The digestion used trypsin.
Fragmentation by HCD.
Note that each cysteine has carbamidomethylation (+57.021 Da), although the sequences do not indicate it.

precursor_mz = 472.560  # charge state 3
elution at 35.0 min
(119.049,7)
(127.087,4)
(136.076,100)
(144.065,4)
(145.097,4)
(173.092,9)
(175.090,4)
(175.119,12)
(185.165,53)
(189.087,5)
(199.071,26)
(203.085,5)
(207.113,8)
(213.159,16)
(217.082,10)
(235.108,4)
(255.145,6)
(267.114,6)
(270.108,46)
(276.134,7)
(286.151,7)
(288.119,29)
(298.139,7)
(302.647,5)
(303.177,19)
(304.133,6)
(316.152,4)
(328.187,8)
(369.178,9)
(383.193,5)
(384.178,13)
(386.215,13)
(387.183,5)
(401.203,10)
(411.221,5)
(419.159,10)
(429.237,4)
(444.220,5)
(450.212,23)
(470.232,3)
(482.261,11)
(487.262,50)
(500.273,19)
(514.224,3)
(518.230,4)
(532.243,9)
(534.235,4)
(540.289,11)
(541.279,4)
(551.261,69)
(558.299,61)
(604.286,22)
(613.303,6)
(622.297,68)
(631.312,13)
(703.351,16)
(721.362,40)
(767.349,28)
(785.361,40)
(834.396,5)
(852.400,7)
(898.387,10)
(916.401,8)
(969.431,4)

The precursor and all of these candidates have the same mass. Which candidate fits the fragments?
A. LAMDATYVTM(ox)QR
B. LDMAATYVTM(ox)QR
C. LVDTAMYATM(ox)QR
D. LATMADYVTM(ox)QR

The answer is C, LVDTAMYATM(ox)QR. Matches (b and y ions) = 5 for A, 5 for B, 13 for C and 5 for D.

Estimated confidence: secure
Interpreted peaks: Imm-Y at 136.076, int(TA-CO) at 145.097, int(TA) at 173.092, int(AM-CO) at 175.090, y1 at 175.119, a2 at 185.165, int(DT-CO) at 189.087, int(DT-H2O) at 199.071, int(AM) at 203.085, int(YA-CO) at 207.113, b2 at 213.159, int(DT) at 217.082, int(YA) at 235.108, int(DTA-H2O) at 270.108, y4++ at 276.134, y2-NH3 at 286.151, int(DTA) at 288.119, int(VDT-H2O) at 298.139, y5-H2O++ at 302.647, y2 at 303.177, int(TAM) at 304.133, int(VDT) at 316.152, b3 at 328.187, y6-H2O++ at 384.178, y3-CH4SO at 386.215, b4-H2O at 411.221, int(DTAM) at 419.159, b4 at 429.237, y3 at 450.212, b5-H2O at 482.261, y4-CH4SO at 487.262, b5 at 500.273, y4-NH3 at 534.235, y4 at 551.261, y5-CH4SO at 558.299, y5-H2O at 604.286, b6-H2O at 613.303, y5 at 622.297, b6 at 631.312, y6-CH4SO at 721.362, y6-H2O at 767.349, y6 at 785.361, y7-CH4SO at 852.400, y7-H2O at 898.387, y7 at 916.401, y8-H2O at 969.431